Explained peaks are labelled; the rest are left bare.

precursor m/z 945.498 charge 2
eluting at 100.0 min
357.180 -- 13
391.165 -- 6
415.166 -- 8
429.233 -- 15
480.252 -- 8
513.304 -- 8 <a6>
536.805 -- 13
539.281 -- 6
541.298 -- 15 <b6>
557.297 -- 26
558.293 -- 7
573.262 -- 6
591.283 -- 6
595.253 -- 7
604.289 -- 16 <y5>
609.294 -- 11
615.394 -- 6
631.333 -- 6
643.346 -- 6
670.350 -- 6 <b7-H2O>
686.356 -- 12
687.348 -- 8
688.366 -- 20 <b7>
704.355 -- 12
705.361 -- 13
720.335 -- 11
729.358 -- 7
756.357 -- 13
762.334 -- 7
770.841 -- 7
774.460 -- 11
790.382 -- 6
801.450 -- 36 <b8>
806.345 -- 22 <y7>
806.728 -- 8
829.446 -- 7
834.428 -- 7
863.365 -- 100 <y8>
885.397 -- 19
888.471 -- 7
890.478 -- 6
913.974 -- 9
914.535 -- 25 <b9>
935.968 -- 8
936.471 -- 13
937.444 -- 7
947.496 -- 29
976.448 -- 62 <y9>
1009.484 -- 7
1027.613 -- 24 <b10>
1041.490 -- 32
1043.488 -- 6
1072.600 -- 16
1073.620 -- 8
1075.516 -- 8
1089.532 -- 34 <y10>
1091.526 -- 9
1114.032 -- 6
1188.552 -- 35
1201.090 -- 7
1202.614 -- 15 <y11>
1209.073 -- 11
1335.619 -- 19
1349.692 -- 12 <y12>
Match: LGLAGEFLLLGSDGWADR (fairly high, 90%)
Modifications: none
Calculated mass: 1888.9683 Da
Protein match: Metabotropic glutamate receptor 5 (GRM5, P41594)
Protein positions: 293-310
Organism: Homo sapiens
Likely co-fragmented peptide: SLIDQFFGVEFETTMK [z=2] - b4 (429.233); y4 (480.252); b5 (557.297); y5 (609.294); y6 (756.357); y7 (885.397); y9 (1041.490); y10 (1188.552)

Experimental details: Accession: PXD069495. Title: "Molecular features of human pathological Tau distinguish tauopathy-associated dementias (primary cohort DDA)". Sample origin: Homo sapiens. Conditions of this sample: material: cerebral cortex; clinical group: chronic traumatic encephalopathy; extract: sarkosyl-insoluble fraction. The digestion used trypsin. MS instrument: timsTOF Pro.